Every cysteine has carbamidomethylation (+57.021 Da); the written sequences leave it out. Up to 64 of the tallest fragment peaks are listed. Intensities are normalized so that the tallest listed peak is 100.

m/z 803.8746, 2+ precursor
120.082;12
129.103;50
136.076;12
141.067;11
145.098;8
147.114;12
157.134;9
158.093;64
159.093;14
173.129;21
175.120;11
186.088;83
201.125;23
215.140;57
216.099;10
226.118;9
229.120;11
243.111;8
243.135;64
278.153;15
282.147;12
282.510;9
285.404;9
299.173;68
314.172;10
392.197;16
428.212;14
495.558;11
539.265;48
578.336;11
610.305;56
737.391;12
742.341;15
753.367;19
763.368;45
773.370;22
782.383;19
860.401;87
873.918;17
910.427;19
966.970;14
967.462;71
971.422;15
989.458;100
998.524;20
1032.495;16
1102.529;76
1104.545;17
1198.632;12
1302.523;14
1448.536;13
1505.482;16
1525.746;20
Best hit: SSKN[Deamidated]SLESYAFNMK
Certainty: highly likely
Elemental formula: C69H107N17O25S
Intensity explained: 29%
Bonds covered: 8 of 13
Taxon: Homo sapiens
Order not fixed by the main ion series: S1-S5, L6-E7
Interpreted peaks: 147.114 = y1, 278.153 = y2, 392.197 = y3, 539.265 = y4, 610.305 = y5, 773.370 = y6, 860.401 = y7, 1102.529 = y9, 129.103 = y1-H2O, 120.082 = immonium F, 136.076 = immonium Y

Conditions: The sample under study is from Homo sapiens. Tandem mass spectra were obtained by HCD.